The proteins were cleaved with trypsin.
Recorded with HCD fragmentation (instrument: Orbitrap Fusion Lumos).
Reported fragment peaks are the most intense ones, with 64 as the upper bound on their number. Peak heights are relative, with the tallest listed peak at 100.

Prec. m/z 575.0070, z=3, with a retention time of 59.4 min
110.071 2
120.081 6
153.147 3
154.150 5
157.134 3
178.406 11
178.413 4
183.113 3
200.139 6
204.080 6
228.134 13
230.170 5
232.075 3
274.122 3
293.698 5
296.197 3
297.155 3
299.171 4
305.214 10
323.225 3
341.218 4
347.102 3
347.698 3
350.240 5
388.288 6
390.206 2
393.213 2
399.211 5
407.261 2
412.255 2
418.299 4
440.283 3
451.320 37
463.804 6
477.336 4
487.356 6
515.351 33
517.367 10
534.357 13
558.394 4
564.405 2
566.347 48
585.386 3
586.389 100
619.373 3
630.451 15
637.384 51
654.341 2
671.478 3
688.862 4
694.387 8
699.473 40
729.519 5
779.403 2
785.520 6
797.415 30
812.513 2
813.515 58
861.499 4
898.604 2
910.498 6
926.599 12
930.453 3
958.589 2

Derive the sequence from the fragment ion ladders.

Precursor m/z 575.0070 at 3+ works out to 1721.999 Da neutral mass.

y series, C-terminal end first, starting from the mass of water plus a proton (19.018):
y1 451.320: +432.302 = K(+304.21)
y2 566.347: +115.027 = D
y3 637.384: +71.037 = A
y4 797.415: +160.031 = C(+57.02)
y5 910.498: +113.083 = L/I
Last y ion to MH+: 812.51 = an unassigned stretch

b ions read from the N-terminal end; the starting point is a proton (1.007):
b2 515.351: +514.344 = possibly L/I + P, after taking off the terminal +304.21
b3 586.389: +71.038 = A
b4 699.473: +113.084 = L/I
b5 813.515: +114.042 = N
b6 926.599: +113.084 = L/I

Combined: <gap 514.344>ALNLC(+57.02)ADK(+304.21). These steps give only the mass of each gap. Read L as L or I.

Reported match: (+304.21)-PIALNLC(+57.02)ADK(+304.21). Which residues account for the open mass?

The gap of 514.344 is (+304.21)-PI, calculated 514.344.
The whole peptide comes to 1722.000 Da, against 1721.999 measured.

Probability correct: 99%
Fragment matches: 451.320 y1, 566.347 y2, 637.384 y3, 797.415 y4, 399.211 y4(2+), 910.498 y5, 515.351 b2, 586.389 b3, 699.473 b4, 813.515 b5, 926.599 b6, 619.373 y3-18, 779.403 y4-18, 390.206 y4-18(2+), 487.356 a2, 558.394 a3, 671.478 a4, 785.520 a5, 898.604 a6, 200.139 internal LN-28, 204.080 internal C(+57.02)A-28, 228.134 internal LN, 232.075 internal C(+57.02)A, 274.122 internal LC(+57.02), 299.171 internal ALN, 341.218 internal LNL, 347.102 internal C(+57.02)AD, 412.255 internal IALN, 305.214 intact tag